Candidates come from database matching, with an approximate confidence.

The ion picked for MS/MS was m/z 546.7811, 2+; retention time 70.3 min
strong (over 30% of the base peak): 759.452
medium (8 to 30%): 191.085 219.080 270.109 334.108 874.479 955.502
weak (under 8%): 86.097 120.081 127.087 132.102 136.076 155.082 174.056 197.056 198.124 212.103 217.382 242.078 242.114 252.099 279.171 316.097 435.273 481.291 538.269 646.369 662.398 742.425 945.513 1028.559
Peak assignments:
759.452 → y6
219.080 → b2
191.085 → a2
334.108 → b3
874.479 → y7
270.109 → b3-CH4SO
435.273 → y3
155.082 → b2-CH4SO
86.097 → immonium L/I
662.398 → y5
945.513 → y8
120.081 → immonium F
481.291 → int PNIR
538.269 → p-NH3^2
212.103 → int PN
316.097 → b3-H2O
742.425 → y6-NH3
279.171 → y2
132.102 → y1
Rank 1: M[Oxidation]ADPNIRFL
Estimated probability: 99%
Mods: oxidation on M1 | Error: +3.9 ppm | Matched intensity: 82% | Bonds covered: 7 of 8 | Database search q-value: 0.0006 | Protein: Stimulator of interferon genes protein (STING1, Q86WV6) | Protein's organism: Homo sapiens | Observed mass: 1091.548 Da | Order taken from the database: N5-I6

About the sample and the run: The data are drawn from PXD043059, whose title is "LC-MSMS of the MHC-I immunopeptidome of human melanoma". Material from Homo sapiens was analysed. Sample conditions: extract: MHC class I immunoprecipitated peptides. No digest: the peptides were measured without adding a protease. These spectra were measured on orbitrap.